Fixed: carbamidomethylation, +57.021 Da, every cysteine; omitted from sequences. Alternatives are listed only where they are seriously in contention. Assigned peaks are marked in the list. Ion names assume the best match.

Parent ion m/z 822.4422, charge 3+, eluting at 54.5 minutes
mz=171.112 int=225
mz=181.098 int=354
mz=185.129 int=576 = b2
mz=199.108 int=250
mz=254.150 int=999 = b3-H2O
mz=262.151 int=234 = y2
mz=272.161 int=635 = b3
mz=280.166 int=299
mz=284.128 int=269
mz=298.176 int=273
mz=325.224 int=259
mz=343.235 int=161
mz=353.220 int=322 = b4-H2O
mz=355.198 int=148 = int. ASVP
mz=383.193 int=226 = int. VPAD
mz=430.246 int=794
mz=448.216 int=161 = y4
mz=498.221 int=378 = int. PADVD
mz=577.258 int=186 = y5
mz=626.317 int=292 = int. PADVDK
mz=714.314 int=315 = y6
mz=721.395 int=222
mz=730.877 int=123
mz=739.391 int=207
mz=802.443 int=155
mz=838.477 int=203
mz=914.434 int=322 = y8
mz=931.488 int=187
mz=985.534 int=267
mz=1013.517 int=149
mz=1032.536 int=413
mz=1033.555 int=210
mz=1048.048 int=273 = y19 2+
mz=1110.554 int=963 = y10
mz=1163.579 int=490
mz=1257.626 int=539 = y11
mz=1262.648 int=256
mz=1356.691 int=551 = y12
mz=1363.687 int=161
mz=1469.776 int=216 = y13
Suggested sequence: LASVPADVDKIVFPVSIHEGESR (99%)
Mods: none
Bonds covered: 12 of 22

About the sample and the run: In terms of species, the sample is from Streptomyces peucetius subsp. caesius. Proteolysis: trypsin. For these measurements the instrument was Q Exactive HF and fragmentation was done by HCD.